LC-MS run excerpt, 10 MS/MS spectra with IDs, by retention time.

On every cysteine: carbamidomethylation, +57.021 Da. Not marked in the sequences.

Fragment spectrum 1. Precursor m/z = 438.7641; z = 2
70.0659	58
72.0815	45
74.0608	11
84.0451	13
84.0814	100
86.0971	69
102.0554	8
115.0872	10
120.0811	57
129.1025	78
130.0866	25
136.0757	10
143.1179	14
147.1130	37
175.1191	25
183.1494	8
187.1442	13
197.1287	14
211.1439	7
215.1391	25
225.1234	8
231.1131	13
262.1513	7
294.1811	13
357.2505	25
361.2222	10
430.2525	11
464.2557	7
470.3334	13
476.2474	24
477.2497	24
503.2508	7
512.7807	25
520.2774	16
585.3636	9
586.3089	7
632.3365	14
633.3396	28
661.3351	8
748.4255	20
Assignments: immonium K-NH3 at 84.0814, y1-H2O at 129.1025, immonium L/I at 86.0971, immonium P at 70.0659, y1 at 147.1130, y1-NH3 at 130.0866, y3 at 357.2505, y6 at 748.4255, b4 at 520.2774, y4 at 470.3334, precursor-NH3 2+ at 430.2525, immonium Y at 136.0757, y5 at 585.3636, b4-NH3 at 503.2508
Peptide: KYDLPIK
Estimated confidence: 0.99

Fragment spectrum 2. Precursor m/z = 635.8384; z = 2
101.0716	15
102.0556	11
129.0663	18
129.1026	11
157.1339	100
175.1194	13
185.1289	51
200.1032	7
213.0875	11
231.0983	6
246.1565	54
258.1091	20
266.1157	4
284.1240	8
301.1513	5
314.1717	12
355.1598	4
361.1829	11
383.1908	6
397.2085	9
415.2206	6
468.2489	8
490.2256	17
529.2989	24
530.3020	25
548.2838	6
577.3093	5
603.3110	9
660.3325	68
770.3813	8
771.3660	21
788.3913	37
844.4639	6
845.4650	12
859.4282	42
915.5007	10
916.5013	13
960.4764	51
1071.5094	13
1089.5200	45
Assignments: y5 at 529.2989, b3 at 258.1091, b2 at 129.0663, a2 at 101.0716, y1-H2O at 129.1026, immonium E at 102.0556, y4-NH3 at 415.2206
Peptide: GAEVASQVPGVEK
Estimated confidence: 0.90

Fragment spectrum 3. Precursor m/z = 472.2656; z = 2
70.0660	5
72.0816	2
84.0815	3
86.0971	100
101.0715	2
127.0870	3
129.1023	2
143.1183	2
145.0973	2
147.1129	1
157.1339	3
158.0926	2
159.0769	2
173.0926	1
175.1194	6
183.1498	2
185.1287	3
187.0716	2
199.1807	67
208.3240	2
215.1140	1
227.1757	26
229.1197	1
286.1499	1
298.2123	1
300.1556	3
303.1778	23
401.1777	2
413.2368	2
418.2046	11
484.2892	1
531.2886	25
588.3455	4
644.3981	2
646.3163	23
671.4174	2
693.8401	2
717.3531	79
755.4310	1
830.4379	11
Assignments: immonium L/I at 86.0971, y7 at 717.3531, a2 at 199.1807, b2 at 227.1757, y5 at 531.2886, y6 at 646.3163, y3 at 303.1778, y8 at 830.4379, y4 at 418.2046, y1 at 175.1194, LAD internal at 300.1556, LA-CO internal at 157.1339, LA internal at 185.1287, b4 at 413.2368, AD-CO internal at 159.0769, y1-NH3 at 158.0926, AD internal at 187.0716, y4-NH3 at 401.1777, b3 at 298.2123, y3-NH3 at 286.1499, y2-NH3 at 215.1140, DI internal at 229.1197
Peptide: LLADIDAGR
Estimated confidence: 0.99

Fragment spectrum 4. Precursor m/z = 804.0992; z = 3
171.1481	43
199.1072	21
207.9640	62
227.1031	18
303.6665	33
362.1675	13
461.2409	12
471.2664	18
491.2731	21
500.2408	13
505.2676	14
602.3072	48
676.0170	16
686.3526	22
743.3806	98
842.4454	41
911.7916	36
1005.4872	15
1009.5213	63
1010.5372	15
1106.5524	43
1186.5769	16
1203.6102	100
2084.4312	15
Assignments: y11 at 1203.6102, y7 at 743.3806, y11 2+ at 602.3072, y10 at 1106.5524, a2 at 171.1481, y8 at 842.4454, y6 at 686.3526, PT internal at 199.1072, PE internal at 227.1031, y4 at 471.2664, y11-NH3 at 1186.5769, PTY internal at 362.1675, VPTY internal at 461.2409
Peptide: VVPEADAKLQGVPTYVGNTPQAR
Estimated confidence: 0.90

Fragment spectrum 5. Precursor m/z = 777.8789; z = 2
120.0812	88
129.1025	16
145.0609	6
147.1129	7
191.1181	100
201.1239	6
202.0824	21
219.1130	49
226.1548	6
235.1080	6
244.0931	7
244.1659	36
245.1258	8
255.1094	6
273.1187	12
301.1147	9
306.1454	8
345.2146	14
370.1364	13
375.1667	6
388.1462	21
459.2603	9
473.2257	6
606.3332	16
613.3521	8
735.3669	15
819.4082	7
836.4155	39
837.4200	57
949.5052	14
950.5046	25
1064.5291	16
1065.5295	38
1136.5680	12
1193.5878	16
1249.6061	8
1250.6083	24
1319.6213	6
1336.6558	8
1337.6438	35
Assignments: a2 at 191.1181, immonium F at 120.0812, b2 at 219.1130, y7 at 836.4155, y2 at 244.1659, SGG internal at 202.0824, y9 at 1064.5291, y5 at 606.3332, y1-H2O at 129.1025, y6 at 735.3669, y3 at 345.2146, y8 at 949.5052, SGGA internal at 273.1187, GGAD internal at 301.1147, y4 at 459.2603, y12 at 1249.6061, b3 at 306.1454, y1 at 147.1129, GAD internal at 244.0931, y13-NH3 at 1319.6213, FS internal at 235.1080, y2-H2O at 226.1548, SG internal at 145.0609
Peptide: AFSGGADITEFNTPK
Estimated confidence: 0.99

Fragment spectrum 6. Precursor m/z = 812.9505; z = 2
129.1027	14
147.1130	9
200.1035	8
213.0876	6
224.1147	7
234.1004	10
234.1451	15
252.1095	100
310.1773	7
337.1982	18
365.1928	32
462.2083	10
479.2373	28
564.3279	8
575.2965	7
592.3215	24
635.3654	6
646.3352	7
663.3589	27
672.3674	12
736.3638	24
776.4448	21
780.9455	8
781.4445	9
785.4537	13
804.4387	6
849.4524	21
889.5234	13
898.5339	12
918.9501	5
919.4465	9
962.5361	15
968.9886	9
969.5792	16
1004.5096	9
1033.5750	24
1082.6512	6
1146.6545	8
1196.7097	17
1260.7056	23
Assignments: b3 at 252.1095, b4 at 365.1928, b5 at 479.2373, b7 at 663.3589, y10 at 1033.5750, y7 at 736.3638, b6 at 592.3215, y12 at 1260.7056, y8 at 849.4524, b8 at 776.4448, a4 at 337.1982, y12-CH4SO at 1196.7097, y10-CH4SO at 969.5792, y2 at 234.1451, y9 at 962.5361, y1-H2O at 129.1027, y8-CH4SO at 785.4537, b9 at 889.5234, y9-CH4SO at 898.5339, y7-CH4SO at 672.3674, b5-NH3 at 462.2083, b3-H2O at 234.1004, y1 at 147.1130, precursor-CH4SO 2+ isotope at 781.4445, precursor-CH4SO 2+ at 780.9455, y11 at 1146.6545, a6 at 564.3279, b7-NH3 at 646.3352, b6-NH3 at 575.2965, a3 at 224.1147, a7 at 635.3654, precursor-NH3 2+ at 804.4387
Peptide: GGHINLAILGAM(ox)QVSK
Estimated confidence: 0.99

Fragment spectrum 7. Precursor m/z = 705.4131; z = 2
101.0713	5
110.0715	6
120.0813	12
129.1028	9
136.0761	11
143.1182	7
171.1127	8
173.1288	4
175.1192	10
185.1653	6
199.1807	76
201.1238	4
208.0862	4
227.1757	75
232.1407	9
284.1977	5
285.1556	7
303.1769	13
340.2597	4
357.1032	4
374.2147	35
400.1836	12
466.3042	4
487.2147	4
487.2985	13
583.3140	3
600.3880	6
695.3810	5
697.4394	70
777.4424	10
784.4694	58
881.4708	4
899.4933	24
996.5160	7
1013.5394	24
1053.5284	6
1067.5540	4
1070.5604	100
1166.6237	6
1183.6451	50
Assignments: y11 at 1070.5604, a2 at 199.1807, b2 at 227.1757, y7 at 697.4394, y8 at 784.4694, y12 at 1183.6451, y4 at 374.2147, y9 at 899.4933, y10 at 1013.5394, y5 at 487.2985, y3 at 303.1769, LGND internal at 400.1836, y1 at 175.1192, y2 at 232.1407, LG internal at 171.1127, LGN internal at 285.1556, y10-NH3 at 996.5160, LG-CO internal at 143.1182, y11-NH3 at 1053.5284, y12-NH3 at 1166.6237, y6 at 600.3880, LLG internal at 284.1977, b3 at 340.2597, PLIAA internal at 466.3042
Peptide: LLLGNDSPLIAAGR
Estimated confidence: 0.99

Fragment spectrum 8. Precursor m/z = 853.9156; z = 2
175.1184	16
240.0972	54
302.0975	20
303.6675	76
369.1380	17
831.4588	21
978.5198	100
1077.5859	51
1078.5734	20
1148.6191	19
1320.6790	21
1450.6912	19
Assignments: y8 at 978.5198, b2-H2O at 240.0972, y9 at 1077.5859, y7 at 831.4588, y12 at 1320.6790, EGD internal at 302.0975, y10 at 1148.6191, b3-H2O at 369.1380, y1 at 175.1184
Peptide: EQEGDAVFDVVETIR
Estimated confidence: 0.90

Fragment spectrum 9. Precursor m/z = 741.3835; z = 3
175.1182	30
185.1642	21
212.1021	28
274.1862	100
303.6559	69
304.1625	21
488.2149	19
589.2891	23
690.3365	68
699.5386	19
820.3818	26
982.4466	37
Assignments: y2 at 274.1862, y6 at 690.3365, y8 at 982.4466, y1 at 175.1182, PN internal at 212.1021, y14 2+ at 820.3818, y5 at 589.2891, a2 at 185.1642, PNFE internal at 488.2149
Peptide: VLGSLLGLPNFEYETADEVR
Estimated confidence: 0.90

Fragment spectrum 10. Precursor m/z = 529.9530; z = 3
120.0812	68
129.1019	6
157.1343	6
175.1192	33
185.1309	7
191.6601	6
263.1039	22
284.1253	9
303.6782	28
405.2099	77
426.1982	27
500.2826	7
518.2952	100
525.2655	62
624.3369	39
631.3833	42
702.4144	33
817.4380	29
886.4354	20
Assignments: y4 at 518.2952, y3 at 405.2099, immonium F at 120.0812, b6 at 525.2655, y5 at 631.3833, b7 at 624.3369, y1 at 175.1192, y6 at 702.4144, y7 at 817.4380, PDAAA internal at 426.1982, FD internal at 263.1039, b9 at 886.4354, PDA internal at 284.1253, y4-H2O at 500.2826
Peptide: VPDAAAVFDALLTER
Estimated confidence: 0.99

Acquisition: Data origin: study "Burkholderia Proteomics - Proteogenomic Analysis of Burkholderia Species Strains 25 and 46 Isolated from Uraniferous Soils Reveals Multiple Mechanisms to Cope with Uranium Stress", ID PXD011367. Source organism: Burkholderia sp. H5.7(2011). The sample: strain: SRS-46; genome: SAMN08567954; material: cells; treatment: untreated (no uranium); dose: 0 µM uranium; time: 1 day; medium: 4 M medium with 0.04% yeast extract. Protease used: trypsin. Spectra were acquired on Q Exactive.